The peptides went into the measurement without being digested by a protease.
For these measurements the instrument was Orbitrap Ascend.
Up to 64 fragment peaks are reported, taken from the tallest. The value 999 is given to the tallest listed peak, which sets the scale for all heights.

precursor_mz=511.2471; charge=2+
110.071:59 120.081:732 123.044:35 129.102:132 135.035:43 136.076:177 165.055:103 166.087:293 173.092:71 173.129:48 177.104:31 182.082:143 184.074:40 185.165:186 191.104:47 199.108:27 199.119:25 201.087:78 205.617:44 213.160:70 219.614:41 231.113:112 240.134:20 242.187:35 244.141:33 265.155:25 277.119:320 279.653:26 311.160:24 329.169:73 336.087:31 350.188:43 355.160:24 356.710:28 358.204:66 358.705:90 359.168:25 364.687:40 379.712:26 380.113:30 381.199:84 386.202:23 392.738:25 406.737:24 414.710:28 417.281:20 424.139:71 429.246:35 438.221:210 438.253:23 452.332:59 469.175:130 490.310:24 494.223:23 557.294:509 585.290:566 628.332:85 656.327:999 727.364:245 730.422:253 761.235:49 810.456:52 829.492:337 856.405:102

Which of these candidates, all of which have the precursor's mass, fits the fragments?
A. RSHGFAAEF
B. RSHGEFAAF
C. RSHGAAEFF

Answer A: RSHGFAAEF. Ion types: b and y; matched: 9 for A, 6 for B and 6 for C.

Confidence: 99%
Annotation: 110.071: immonium H | 120.081: immonium F | 166.087: y1 | 173.092: int. AE-CO | 201.087: int. AE | 219.614: b4 2+ | 244.141: b2 | 277.119: y2-H2O | 381.199: b3 | 438.221: b4 | 557.294: a5 | 585.290: b5 | 628.332: a6 | 656.327: b6 | 727.364: b7 | 856.405: b8